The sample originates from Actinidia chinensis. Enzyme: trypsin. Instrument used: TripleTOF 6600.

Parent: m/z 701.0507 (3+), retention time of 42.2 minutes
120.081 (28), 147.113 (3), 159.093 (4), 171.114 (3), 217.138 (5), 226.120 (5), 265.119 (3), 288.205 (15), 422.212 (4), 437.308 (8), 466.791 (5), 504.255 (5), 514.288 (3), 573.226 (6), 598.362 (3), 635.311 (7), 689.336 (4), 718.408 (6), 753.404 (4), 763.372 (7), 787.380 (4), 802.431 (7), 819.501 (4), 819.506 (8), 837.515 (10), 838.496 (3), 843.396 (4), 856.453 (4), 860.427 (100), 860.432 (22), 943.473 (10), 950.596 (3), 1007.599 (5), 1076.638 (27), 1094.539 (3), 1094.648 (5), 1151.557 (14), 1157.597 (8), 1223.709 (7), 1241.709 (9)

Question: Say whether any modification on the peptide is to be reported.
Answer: None to report.

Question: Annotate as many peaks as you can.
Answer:
- 120.081: imm(F)
- 171.114: int. IG
- 226.120: int. PQ
- 288.205: y2
- 422.212: y7-17^2
- 437.308: b4
- 504.255: y8^2
- 514.288: int. PTTTI
- 635.311: y5
- 763.372: y6
- 819.501: b8-18
- 837.515: b8
- 843.396: y7-17
- 860.427: y7
- 950.596: b9
- 1007.599: b10
- 1076.638: b11-18
- 1094.539: y9
- 1094.648: b11
- 1151.557: y10
- 1223.709: b12-18
- 1241.709: b12

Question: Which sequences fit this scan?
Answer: {"LPILPTTTIGSFPQTMDLR": 0.99}

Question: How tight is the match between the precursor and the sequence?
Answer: By calculation the m/z is 701.0502, which means an error of +0.6 ppm.